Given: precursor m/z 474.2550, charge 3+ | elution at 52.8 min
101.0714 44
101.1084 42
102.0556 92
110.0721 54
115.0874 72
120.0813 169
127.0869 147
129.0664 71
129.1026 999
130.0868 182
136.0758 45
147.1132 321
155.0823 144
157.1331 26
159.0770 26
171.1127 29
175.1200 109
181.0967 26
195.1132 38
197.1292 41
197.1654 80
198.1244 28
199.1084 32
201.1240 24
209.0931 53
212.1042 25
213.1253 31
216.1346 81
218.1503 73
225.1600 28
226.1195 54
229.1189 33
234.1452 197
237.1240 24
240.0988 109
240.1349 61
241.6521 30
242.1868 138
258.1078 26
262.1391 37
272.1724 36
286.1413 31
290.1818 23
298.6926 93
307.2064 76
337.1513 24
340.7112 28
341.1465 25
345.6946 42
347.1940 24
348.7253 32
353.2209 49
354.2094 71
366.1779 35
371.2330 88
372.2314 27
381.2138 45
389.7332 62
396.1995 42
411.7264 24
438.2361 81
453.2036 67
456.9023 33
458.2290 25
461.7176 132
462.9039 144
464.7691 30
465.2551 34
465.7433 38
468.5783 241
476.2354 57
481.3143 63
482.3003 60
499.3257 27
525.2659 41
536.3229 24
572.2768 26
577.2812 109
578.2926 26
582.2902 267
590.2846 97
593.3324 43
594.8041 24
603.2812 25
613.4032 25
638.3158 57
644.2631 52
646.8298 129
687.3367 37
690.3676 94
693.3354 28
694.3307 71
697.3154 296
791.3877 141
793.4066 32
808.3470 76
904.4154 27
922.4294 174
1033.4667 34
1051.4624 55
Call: KLKEPQDGSGFSK, confident
PTMs: none | Theoretical neutral mass: 1419.7358 Da | Mass error: +5.2 ppm | Matched intensity: 59% | Backbone bonds with an ion: 12 of 12 | Protein match: Synaptonemal complex protein 2 (Sycp2, Q9CUU3) | Protein's organism: Mus musculus | Order not fixed by the main ion series: none
Interpreted peaks: 147.11 y1; 234.15 y2; 381.21 y3; 438.24 y4; 525.27 y5; 582.29 y6; 697.32 y7; 922.43 y9; 461.72 y9^2; 1051.46 y10; 590.28 y11^2; 646.83 y12^2; 242.19 b2; 499.33 b4; 298.69 b5^2; 129.10 y1-H2O; 130.09 y1-NH3; 216.13 y2-H2O; 808.35 y8-NH3; 904.42 y9-H2O; 453.20 y9-NH3^2; 1033.47 y10-H2O; 638.32 y12-NH3^2; 225.16 b2-NH3; 481.31 b4-H2O; 482.30 b4-NH3; 241.65 b4-NH3^2; 290.18 b5-NH3^2; 354.21 b6-NH3^2; 411.73 b7-NH3^2; 101.11 a1; 468.58 parent-NH3^3; 198.12 int PQ-CO; 226.12 int PQ; 341.15 int PQD; 101.07 immonium Q; 102.06 immonium E; 120.08 immonium F
Likely interfering peptide: EQLTEEAK (2+, m/z 474.24): 218.15 y2; 258.11 b2; 347.19 y3; 476.24 y4; 577.28 y5; 690.37 y6

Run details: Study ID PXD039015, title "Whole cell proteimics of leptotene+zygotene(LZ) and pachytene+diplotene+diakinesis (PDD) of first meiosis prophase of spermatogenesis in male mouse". Organism of origin: Mus musculus. Protease for the digest: trypsin. The spectra come from Q Exactive Plus, and fragmentation was by HCD.